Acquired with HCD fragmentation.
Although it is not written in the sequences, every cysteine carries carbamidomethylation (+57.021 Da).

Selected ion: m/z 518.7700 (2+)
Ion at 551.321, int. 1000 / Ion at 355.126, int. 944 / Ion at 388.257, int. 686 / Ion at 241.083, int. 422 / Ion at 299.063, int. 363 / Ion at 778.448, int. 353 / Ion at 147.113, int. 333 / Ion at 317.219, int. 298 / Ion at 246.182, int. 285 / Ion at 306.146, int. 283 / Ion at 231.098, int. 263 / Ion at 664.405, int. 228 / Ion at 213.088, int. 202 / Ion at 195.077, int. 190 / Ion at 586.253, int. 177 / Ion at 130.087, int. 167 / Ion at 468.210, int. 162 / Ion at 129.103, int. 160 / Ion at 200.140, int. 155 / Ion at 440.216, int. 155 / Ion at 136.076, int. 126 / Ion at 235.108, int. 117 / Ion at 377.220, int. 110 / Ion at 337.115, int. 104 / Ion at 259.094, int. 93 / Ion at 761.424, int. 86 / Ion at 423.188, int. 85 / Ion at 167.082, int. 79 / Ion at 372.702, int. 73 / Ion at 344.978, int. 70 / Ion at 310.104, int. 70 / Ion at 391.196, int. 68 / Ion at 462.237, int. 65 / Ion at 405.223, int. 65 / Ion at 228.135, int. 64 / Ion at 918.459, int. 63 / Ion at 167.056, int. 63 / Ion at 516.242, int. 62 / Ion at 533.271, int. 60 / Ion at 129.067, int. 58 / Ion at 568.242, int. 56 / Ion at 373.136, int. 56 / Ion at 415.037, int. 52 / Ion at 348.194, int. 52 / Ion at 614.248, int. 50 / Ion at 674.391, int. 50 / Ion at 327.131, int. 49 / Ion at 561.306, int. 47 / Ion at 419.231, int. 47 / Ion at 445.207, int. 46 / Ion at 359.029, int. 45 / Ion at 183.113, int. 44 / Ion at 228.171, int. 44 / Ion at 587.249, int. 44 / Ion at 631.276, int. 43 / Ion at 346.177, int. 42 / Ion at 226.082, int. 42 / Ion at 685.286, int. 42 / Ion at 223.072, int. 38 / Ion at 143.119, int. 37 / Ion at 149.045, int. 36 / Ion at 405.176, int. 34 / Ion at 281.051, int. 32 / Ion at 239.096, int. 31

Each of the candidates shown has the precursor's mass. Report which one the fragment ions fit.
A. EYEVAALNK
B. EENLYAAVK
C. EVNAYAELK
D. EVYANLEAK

B, that is, EENLYAAVK. The b and y ions that match come to 1 for A, 9 for B, 1 for C and 1 for D.

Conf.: firm, 99%
Labelled peaks: 551.321 = y5, 355.126 = b3-H2O, 388.257 = y4, 241.083 = b2-H2O, 778.448 = y7, 147.113 = y1, 317.219 = y3, 246.182 = y2, 306.146 = YAA internal, 231.098 = a2, 664.405 = y6, 130.087 = y1-NH3, 468.210 = b4-H2O, 129.103 = y1-H2O, 200.140 = NL-CO internal, 136.076 = immonium Y, 235.108 = YA internal, 259.094 = b2, 761.424 = y7-NH3, 462.237 = NLYA internal, 228.135 = NL internal, 373.136 = b3, 348.194 = LYA internal, 419.231 = LYAA internal, 228.171 = y2-H2O, 631.276 = b5-H2O